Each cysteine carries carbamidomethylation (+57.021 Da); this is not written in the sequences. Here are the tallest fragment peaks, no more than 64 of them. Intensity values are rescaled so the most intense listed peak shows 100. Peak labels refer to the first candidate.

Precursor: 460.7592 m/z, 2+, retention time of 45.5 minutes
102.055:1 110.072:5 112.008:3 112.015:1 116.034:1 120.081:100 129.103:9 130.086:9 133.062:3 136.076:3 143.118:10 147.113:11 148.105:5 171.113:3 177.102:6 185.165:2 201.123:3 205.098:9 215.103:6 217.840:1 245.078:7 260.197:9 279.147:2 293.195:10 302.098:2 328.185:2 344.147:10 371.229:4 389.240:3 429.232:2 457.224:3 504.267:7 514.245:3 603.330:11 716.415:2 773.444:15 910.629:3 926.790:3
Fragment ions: y1 +K = 147.113; y2 +I = 260.197; y3 +E = 389.240; y4 +D = 504.267; y5 +V = 603.330; y6 +I = 716.415; y7 +G = 773.444; b2 +FG = 205.098; y1-H2O = 129.103; y1-NH3 = 130.086; y3-H2O = 371.229; a2 = 177.102; GI-CO internal = 143.118; GI internal = 171.113; VD internal = 215.103; DE internal = 245.078; IVD internal = 328.185; VDE internal = 344.147; imm(E) = 102.055; imm(F) = 120.081
First choice: FGIVDEIK
Confidence: very strong, 99%
Modifications: none | Chemical formula: C43H69N9O13 | Theoretical neutral mass: 919.5015 Da | Explained intensity: 81% | Bonds covered: 7 of 7 | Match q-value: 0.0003 | Measured neutral mass: 919.504 Da | Order not shown by the fragments: none

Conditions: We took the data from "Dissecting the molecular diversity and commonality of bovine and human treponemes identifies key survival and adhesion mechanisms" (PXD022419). Recorded for this sample: organism: Treponema pedis; material: cell pellet. The digest was prepared with trypsin. The mass spectrometer used for acquisition was Q Exactive.